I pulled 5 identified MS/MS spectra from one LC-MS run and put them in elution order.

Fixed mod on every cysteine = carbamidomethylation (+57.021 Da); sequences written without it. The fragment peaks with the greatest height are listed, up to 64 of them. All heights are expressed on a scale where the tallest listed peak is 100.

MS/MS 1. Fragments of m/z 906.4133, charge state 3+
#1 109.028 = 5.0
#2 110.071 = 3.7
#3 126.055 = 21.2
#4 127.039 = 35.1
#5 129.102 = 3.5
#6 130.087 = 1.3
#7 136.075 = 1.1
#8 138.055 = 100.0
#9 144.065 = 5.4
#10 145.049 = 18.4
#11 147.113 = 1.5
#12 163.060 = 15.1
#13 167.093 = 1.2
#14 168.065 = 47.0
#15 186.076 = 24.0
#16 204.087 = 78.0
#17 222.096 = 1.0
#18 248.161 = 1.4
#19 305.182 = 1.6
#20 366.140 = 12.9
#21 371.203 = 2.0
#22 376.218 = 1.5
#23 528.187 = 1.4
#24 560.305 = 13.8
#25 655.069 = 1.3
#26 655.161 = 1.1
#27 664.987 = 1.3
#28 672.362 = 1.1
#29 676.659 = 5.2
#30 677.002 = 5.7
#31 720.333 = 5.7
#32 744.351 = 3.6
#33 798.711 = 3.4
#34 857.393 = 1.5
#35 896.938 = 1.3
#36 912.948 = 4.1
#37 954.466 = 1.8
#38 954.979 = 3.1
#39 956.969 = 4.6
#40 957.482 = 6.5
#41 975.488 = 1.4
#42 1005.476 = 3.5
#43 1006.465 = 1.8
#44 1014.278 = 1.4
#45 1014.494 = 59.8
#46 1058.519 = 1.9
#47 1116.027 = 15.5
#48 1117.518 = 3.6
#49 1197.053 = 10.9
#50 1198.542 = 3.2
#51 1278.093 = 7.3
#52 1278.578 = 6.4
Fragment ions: y1 = 147.113; y2 = 248.161; y3 = 305.182; y4 = 376.218; y6 = 560.305; y7 = 720.333; y8 = 857.393; b3 = 371.203; y1-H2O = 129.102; y1-NH3 = 130.087; HexNAc fragment = 138.055; HexNAc fragment = 144.065; HexNAc-2H2O = 168.065; HexNAc-H2O = 186.076; HexNAc = 204.087; HexHexNAc = 366.140; Hex2HexNAc = 528.187; Y1^3 = 676.659; Y2^3 = 744.351; Y0^2 = 912.948; Y1^2 = 1014.494; Y2^2 = 1116.027; Y3^2 = 1197.053; Y4^2 = 1278.093; immonium H = 110.071
Candidates, best first: {"DVRPIN(+892.32)VSSHCPSAGTK": 0.90}
PTMs: an N-glycan of composition HexNAc2Hex3 on N6; Calculated mass: 2716.2120 Da; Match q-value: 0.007; Precursor neutral mass: 2716.218 Da

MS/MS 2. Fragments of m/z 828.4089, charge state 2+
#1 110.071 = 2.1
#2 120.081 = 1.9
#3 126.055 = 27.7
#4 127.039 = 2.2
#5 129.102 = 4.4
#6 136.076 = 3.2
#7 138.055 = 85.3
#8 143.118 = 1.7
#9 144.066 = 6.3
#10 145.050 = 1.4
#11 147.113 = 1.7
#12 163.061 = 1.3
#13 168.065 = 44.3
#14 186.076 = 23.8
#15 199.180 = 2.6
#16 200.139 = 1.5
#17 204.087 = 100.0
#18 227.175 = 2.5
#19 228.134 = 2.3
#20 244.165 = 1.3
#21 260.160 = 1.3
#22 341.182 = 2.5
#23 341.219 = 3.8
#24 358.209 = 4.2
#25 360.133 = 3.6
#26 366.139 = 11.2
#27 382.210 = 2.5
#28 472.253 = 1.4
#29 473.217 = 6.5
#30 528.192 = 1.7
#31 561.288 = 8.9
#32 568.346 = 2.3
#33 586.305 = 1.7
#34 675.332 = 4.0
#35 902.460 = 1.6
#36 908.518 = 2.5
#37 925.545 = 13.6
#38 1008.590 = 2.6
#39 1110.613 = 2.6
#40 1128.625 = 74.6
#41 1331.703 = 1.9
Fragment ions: y1 = 147.113; y3 = 358.209; y4 = 472.253; b2 = 227.175; b3 = 341.219; b5 = 568.346; y1-H2O = 129.102; y3-NH3 = 341.182; a2 = 199.180; HexNAc fragment = 138.055; HexNAc fragment = 144.066; HexNAc-2H2O = 168.065; HexNAc-H2O = 186.076; HexNAc = 204.087; HexHexNAc = 366.139; Hex2HexNAc = 528.192; Y0 = 925.545; Y1 = 1128.625; Y2 = 1331.703; internal LN-CO = 200.139; internal LN = 228.134
Candidates, best first: {"LLNINPN(+730.26)K": 0.90}
PTMs: an N-glycan of composition HexNAc2Hex2 on N7; Calculated mass: 1654.8037 Da; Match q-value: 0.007; Precursor neutral mass: 1654.803 Da

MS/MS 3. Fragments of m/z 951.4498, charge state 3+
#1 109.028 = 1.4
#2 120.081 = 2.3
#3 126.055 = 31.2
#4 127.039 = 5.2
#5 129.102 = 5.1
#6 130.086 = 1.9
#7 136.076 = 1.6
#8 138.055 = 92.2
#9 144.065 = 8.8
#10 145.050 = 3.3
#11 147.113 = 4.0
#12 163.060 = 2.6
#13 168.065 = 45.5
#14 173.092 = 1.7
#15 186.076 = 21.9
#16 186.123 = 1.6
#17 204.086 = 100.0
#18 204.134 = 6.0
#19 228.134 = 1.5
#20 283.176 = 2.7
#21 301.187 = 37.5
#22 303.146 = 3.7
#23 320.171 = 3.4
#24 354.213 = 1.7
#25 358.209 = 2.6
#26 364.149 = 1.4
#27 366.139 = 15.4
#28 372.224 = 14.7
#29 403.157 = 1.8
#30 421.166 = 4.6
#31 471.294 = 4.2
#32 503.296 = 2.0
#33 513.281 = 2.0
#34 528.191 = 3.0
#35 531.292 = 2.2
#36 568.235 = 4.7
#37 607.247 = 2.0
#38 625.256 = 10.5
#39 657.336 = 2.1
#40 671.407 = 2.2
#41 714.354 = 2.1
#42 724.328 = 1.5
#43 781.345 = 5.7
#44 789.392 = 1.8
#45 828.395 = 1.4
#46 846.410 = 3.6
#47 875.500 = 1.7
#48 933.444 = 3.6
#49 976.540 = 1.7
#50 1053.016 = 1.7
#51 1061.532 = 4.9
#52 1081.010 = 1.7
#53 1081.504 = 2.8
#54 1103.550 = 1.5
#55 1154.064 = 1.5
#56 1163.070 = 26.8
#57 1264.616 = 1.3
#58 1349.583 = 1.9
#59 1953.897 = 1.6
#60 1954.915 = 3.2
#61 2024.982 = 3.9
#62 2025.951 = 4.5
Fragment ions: y1 = 147.113; y2 = 204.134; y3 = 301.187; y4 = 372.224; y5 = 471.294; y7 = 671.407; y9 = 875.500; y10 = 976.540; b2 = 320.171; b7 = 846.410; y1-H2O = 129.102; y1-NH3 = 130.086; y2-H2O = 186.123; y3-H2O = 283.176; y4-H2O = 354.213; b2-NH3 = 303.146; b7-H2O = 828.395; HexNAc fragment = 138.055; HexNAc fragment = 144.065; HexNAc-2H2O = 168.065; HexNAc-H2O = 186.076; HexNAc = 204.086; HexHexNAc = 366.139; Hex2HexNAc = 528.191; Y0^2 = 1061.532; Y1^2 = 1163.070; Y2^2 = 1264.616; immonium F = 120.081; immonium Y = 136.076
Candidates, best first: {"YRPENSVAN(+730.26)DTGFTVVAPGK": 0.90}
PTMs: an N-glycan of composition HexNAc2Hex2 on N9; Calculated mass: 2851.3135 Da; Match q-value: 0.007; Precursor neutral mass: 2851.328 Da

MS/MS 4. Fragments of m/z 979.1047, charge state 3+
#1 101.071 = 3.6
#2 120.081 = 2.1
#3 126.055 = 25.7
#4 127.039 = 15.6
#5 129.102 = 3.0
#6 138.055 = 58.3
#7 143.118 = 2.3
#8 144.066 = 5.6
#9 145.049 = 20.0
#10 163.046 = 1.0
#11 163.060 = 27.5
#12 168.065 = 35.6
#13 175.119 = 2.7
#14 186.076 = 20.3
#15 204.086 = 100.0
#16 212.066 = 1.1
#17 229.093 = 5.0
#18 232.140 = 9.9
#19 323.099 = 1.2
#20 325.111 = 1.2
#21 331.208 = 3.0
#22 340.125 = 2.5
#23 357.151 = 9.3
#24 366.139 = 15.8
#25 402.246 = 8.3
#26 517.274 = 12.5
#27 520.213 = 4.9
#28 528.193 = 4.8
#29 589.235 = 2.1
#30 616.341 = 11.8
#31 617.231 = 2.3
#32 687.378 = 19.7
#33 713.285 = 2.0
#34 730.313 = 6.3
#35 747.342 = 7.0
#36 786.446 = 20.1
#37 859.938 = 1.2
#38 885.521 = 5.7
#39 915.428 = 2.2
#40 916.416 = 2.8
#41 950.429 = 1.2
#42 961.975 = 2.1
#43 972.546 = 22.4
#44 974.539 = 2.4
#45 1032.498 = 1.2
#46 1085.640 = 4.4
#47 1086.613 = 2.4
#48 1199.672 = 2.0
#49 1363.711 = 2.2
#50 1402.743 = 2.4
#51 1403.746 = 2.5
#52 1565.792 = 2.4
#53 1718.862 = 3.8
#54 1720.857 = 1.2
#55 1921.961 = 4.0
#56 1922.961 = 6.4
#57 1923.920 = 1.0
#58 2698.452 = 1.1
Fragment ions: y1 = 175.119; y2 = 232.140; y3 = 331.208; y4 = 402.246; y5 = 517.274; y6 = 616.341; y7 = 687.378; y8 = 786.446; y9 = 885.521; y10 = 972.546; y11 = 1085.640; y12 = 1199.672; b2 = 229.093; b3 = 357.151; b4 = 520.213; b6 = 747.342; b2-NH3 = 212.066; b3-NH3 = 340.125; b5-NH3 = 617.231; b6-NH3 = 730.313; b8-H2O = 915.428; b8-NH3 = 916.416; HexNAc fragment = 138.055; HexNAc fragment = 144.066; HexNAc-2H2O = 168.065; HexNAc-H2O = 186.076; HexNAc = 204.086; HexHexNAc = 366.139; Hex2HexNAc = 528.193; Y0^2 = 859.938; Y1 = 1921.961; immonium Q = 101.071; Y1 isotope = 1922.961
Candidates, best first: {"NNQYN(+1216.42)ISVVAVDAVGR": 0.90}
PTMs: an N-glycan of composition HexNAc2Hex5 on N5; Calculated mass: 2934.2976 Da; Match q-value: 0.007; Precursor neutral mass: 2934.292 Da

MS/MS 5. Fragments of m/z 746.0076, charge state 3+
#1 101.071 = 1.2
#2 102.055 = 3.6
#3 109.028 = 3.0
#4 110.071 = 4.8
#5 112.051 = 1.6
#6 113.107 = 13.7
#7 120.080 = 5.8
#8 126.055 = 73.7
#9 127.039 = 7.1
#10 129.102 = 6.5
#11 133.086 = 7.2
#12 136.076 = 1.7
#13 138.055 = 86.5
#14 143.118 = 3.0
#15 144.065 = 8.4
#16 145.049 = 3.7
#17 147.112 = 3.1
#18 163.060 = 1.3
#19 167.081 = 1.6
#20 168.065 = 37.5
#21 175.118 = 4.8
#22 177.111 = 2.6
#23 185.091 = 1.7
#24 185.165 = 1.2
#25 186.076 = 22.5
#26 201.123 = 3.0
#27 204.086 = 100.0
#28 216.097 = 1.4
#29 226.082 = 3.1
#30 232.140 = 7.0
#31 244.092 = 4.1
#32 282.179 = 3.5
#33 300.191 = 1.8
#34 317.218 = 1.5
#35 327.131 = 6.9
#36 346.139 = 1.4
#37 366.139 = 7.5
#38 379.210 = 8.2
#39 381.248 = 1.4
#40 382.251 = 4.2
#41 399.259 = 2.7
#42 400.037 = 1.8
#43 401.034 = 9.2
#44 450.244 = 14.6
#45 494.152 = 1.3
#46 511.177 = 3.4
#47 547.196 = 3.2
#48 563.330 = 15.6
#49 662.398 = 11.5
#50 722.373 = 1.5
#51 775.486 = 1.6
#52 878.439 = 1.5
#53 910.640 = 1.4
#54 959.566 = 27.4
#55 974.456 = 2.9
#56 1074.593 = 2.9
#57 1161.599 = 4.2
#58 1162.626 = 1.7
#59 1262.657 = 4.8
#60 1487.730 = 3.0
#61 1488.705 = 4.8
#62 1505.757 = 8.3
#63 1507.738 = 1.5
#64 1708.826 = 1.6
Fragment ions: y1 = 175.118; y2 = 232.140; y3 = 379.210; y4 = 450.244; y5 = 563.330; y6 = 662.398; y7 = 775.486; y9 = 959.566; y10 = 1074.593; y12 = 1262.657; b2 = 244.092; b5 = 547.196; b2-H2O = 226.082; b3-H2O = 327.131; a1 = 102.055; a2 = 216.097; HexNAc fragment = 138.055; HexNAc fragment = 144.065; HexNAc-2H2O = 168.065; HexNAc-H2O = 186.076; HexNAc = 204.086; HexHexNAc = 366.139; Y0 = 1505.757; Y1 = 1708.826; internal PS-H2O = 167.081; internal PS = 185.091; internal SL = 201.123; internal SLV-H2O = 282.179; internal SLV = 300.191; immonium F = 120.080
Candidates, best first: {"EN(+730.26)TSDPSLVIAFGR": 0.90}
PTMs: an N-glycan of composition HexNAc2Hex2 on N2; Calculated mass: 2235.0166 Da; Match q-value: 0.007; Precursor neutral mass: 2235.001 Da

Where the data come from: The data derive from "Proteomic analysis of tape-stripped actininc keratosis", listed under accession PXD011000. The sample material stems from Homo sapiens. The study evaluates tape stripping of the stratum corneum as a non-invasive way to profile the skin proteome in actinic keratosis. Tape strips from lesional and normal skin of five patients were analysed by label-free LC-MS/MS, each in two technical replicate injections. Experimental condition: material: skin stratum corneum (tape strip); clinical group: normal skin. Proteins were subjected to digestion with trypsin. Acquisition details: instrument Q Exactive, fragmentation HCD.